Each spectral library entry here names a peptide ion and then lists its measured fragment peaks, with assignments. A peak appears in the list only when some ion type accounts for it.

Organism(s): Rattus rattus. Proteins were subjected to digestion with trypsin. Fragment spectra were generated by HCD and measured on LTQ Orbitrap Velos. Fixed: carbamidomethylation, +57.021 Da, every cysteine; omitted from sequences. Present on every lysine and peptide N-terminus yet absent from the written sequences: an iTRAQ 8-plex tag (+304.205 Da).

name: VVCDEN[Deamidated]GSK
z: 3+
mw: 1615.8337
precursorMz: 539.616
peak_mz: [102.0550, 133.0431, 217.0819, 245.0770, 260.1063, 269.6775, 276.0651, 289.1821, 305.2093, 360.1047, 375.1339, 376.2826, 404.2778, 405.1074, 451.3148, 475.3514, 503.3460, 520.1343, 577.3579, 595.3680, 635.3812, 663.3771, 692.3856, 710.3953, 778.4044, 821.4283, 839.4391, 907.4472, 936.4545, 954.4653, 1022.4720, 1079.4940]
relInt: [7, 15, 3, 11, 7, 6, 18, 6, 12, 3, 8, 8, 100, 10, 46, 6, 66, 9, 6, 37, 3, 14, 9, 27, 26, 6, 5, 7, 5, 6, 5, 3]
assignment: ["Imm-E", "Imm-C(cam)", "DE-CO internal", "DE internal", "VC internal", "y2++", "CD internal", "y3-H2O++", "intact tag", "DEN[Deamidated] internal", "VCD internal", "a1", "b1", "CDE internal", "y1", "a2", "b2", "CDEN[Deamidated] internal", "y3-H2O", "y3", "a3", "b3", "y4-H2O", "y4", "b4", "y5-H2O", "y5", "b5", "y6-H2O", "y6", "b6", "b7"]
Reliability: 99%

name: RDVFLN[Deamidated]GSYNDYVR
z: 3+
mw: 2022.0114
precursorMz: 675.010
peak_mz: [112.0871, 136.0757, 158.0924, 175.1191, 223.1080, 230.0776, 231.1596, 251.1025, 257.1614, 274.1873, 288.6726, 305.2092, 338.2062, 393.1409, 411.7411, 420.2234, 437.2512, 468.2790, 525.7972, 552.2774, 554.3073, 559.3112, 576.3366, 597.8240, 647.4110, 649.2958, 658.3795, 666.3182, 794.4800, 805.4486, 822.4754, 829.3845, 907.5696, 935.5620, 973.4385, 1088.4642]
relInt: [8, 76, 16, 89, 12, 8, 10, 5, 9, 6, 100, 6, 16, 14, 30, 5, 48, 16, 25, 7, 6, 52, 22, 6, 11, 6, 20, 10, 24, 9, 19, 6, 11, 6, 36, 12]
assignment: ["Imm-R-NH3", "Imm-Y", "y1-NH3", "y1", "SY-CO internal", "ND internal", "b1++", "SY internal", "y2-NH3", "y2", "b2++", "intact tag", "b3++", "YND internal", "b4++", "y3-NH3", "y3", "b5++", "b6++", "y4", "b7++", "b2-NH3", "b2", "b8++", "a3", "y5-NH3", "b3-NH3", "y5", "a4", "b4-NH3", "b4", "y6", "a5", "b5", "y8", "y9"]
Reliability: 99%